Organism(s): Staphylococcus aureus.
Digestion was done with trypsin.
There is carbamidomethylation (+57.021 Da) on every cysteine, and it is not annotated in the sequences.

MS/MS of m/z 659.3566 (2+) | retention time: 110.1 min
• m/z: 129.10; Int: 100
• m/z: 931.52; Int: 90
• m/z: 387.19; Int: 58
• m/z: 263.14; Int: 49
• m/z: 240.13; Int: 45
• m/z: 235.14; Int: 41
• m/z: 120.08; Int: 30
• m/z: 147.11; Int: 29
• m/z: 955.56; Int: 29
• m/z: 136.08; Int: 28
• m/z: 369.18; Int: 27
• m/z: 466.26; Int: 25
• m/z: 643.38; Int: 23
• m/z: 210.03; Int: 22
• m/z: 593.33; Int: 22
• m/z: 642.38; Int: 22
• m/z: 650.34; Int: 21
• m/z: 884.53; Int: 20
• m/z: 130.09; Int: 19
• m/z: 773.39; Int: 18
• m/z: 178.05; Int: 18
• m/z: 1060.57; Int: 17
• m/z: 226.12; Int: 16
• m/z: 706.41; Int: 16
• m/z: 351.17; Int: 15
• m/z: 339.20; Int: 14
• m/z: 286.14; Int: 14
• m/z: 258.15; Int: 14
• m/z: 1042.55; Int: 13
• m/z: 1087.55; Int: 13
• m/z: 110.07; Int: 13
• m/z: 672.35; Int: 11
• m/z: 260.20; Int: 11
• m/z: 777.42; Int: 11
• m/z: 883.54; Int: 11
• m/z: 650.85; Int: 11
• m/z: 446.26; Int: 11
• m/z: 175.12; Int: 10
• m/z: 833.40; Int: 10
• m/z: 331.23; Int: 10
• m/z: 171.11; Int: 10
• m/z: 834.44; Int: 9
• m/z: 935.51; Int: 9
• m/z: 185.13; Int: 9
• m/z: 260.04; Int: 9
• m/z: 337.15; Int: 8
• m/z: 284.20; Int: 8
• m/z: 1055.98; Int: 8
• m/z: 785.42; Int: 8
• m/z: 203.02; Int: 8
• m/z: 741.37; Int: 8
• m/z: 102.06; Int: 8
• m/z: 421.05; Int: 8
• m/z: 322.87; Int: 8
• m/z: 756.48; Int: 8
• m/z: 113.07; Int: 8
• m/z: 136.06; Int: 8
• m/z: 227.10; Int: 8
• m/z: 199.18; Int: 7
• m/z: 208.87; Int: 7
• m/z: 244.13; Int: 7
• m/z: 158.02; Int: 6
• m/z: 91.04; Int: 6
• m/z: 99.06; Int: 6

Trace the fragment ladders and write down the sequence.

At charge 2+, a precursor m/z of 659.3566 gives a neutral mass of 1316.699 Da.

y series, reading in from the C-terminus, initial value water plus a proton (19.018):
y1 147.11: +128.09 = K
y2 260.20: +113.09 = L/I
y3 331.23: +71.03 = A
y4 446.26: +115.03 = D
y5 593.33: +147.07 = F
y6 706.41: +113.08 = L/I
y8 931.52: +225.11 = maybe P + Q; order not shown
y9 1060.57: +129.05 = E
Delta (MH+ - last y): 257.14 = maybe A + W, or E + K, or R + T; order not shown

The b series goes from the N-terminus, and its starting value is a proton (1.007):
b2 258.15: +257.14 = maybe E + K, or R + T; order not shown
b3 387.19: +129.04 = E

So far the sequence reads (257.14 Da)E(225.11 Da)LFDALK, with masses in place of the unread parts. Any L could be I.

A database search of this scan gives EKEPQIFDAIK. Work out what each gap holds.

Gap 257.14 -> EK (257.138)
Gap 225.11 -> PQ (225.111)
Calculated mass 1316.698 Da; observed 1316.699 Da.

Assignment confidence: firm
Peaks accounted for: 102.06 [a1], 120.08 [immonium F], 129.10 [y1-18], 130.09 [y1-17], 147.11 [y1], 185.13 [internal AI], 226.12 [internal PQ], 227.10 [internal EP], 240.13 [b2-18], 258.15 [b2], 260.20 [y2], 331.23 [y3], 339.20 [internal PQI], 369.18 [b3-18], 387.19 [b3], 446.26 [y4], 466.26 [y8(2+)], 593.33 [y5], 650.85 [precursor-17(2+)], 706.41 [y6], 931.52 [y8], 1042.55 [y9-18], 1060.57 [y9]